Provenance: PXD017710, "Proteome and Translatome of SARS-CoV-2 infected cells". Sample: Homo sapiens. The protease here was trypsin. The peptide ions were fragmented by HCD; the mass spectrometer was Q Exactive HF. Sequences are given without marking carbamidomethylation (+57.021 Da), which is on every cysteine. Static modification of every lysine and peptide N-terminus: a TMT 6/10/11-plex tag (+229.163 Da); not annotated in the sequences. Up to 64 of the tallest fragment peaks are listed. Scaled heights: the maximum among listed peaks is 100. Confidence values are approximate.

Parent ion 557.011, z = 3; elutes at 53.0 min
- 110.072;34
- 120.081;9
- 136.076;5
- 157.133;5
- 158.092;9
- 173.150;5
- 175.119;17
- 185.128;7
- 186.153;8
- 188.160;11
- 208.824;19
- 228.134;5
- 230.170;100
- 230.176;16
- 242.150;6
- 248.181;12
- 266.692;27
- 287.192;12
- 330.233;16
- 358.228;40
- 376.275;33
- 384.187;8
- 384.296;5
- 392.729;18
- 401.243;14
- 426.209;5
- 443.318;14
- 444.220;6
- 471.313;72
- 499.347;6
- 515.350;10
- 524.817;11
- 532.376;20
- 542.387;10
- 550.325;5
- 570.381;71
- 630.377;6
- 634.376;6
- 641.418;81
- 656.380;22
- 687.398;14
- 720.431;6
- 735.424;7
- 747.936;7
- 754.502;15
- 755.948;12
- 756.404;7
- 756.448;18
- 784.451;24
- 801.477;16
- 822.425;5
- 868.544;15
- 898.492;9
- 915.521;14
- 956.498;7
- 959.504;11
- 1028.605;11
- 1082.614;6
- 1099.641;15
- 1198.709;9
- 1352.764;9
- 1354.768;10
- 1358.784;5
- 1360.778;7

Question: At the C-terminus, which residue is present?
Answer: Lysine, i.e. K.

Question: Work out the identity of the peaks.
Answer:
int. AL-CO	157.133
int. AL	185.128
int. IN	228.134
cleaved tag	230.170
y2++	266.692
b1	287.192
a2	330.233
b2	358.228
y1	376.275
y5-NH3++	392.729
y5++	401.243
int. PGDR	426.209
a3	443.318
b3	471.313
y2-NH3	515.350
y2	532.376
a4	542.387
y8++	550.325
b4	570.381
y3-NH3	630.377
b5	641.418
y4-NH3	687.398
b6	754.502
y5-NH3	784.451
y5	801.477
b7	868.544
y6-NH3	898.492
y6	915.521
y7	1028.605
y8-NH3	1082.614
y8	1099.641
y9	1198.709

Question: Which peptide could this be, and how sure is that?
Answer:
1. GALVAINPGDRK, 99%

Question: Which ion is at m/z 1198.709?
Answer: The ion y9 gives the peak at m/z 1198.709; it corresponds to the last 9 residues (VAINPGDRK), charge 1+.

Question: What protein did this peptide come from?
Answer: Thiopurine S-methyltransferase (TPMT, P51580), residues 153 to 164.

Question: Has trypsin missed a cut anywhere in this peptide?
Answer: 1 in total, after R11.

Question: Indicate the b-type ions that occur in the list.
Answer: b1, b2, b3, b4, b5, b6 and b7.